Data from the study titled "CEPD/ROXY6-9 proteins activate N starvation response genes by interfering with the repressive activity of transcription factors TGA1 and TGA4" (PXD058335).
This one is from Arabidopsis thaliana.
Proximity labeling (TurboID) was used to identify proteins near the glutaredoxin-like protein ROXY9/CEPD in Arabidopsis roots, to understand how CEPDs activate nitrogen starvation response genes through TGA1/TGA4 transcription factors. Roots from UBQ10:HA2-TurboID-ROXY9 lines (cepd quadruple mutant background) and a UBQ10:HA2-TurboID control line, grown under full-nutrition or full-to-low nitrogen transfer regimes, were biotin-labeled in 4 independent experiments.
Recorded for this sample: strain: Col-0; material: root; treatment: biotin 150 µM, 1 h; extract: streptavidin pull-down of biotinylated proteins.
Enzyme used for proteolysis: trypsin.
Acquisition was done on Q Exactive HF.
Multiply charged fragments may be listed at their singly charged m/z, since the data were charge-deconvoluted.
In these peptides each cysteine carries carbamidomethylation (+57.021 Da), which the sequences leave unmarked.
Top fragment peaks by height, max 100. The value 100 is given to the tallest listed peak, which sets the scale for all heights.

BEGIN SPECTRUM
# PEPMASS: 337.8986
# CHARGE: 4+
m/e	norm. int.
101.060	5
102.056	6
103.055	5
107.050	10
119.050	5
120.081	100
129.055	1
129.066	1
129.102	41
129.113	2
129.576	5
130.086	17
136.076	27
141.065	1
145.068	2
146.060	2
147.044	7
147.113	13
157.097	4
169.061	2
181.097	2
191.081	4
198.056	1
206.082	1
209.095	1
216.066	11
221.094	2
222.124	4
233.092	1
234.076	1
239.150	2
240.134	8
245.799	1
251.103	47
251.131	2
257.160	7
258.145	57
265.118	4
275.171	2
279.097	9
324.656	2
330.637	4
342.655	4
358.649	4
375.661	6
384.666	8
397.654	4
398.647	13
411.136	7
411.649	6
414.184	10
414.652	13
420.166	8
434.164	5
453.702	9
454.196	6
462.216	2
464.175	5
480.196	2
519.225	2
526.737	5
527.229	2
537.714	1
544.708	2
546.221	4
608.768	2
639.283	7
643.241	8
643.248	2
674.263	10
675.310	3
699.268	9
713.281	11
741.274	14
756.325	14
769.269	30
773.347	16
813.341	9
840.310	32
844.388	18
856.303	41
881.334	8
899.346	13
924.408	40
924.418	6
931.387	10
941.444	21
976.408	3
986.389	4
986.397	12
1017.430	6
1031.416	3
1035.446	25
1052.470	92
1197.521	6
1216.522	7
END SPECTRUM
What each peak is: {"immonium E": 102.056, "immonium F": 120.081, "y1-H2O": 129.102, "y2-NH3^2": 129.576, "y1-NH3": 130.086, "immonium Y": 136.076, "y1": 147.113, "a2": 251.103, "y2-H2O": 257.160, "y2-NH3": 258.145, "y2": 275.171, "b2": 279.097, "y5^2": 330.637, "y7-NH3^2": 414.184, "y8-H2O^2": 462.216, "y9-H2O^2": 526.737, "y9-NH3^2": 527.229, "y10-NH3^2": 608.768, "y5-NH3": 643.241, "y6-NH3": 756.325, "y6": 773.347, "y7": 844.388, "b7": 856.303, "y8-NH3": 924.418, "y8": 941.444, "y9-H2O": 1052.470, "y10-NH3": 1216.522}
Candidate sequences: {"DYEPAIEAFQK with a calcium ion in place of two protons (+37.947 Da); the site is not settled": "90%"}
Observed mass: 1347.565 Da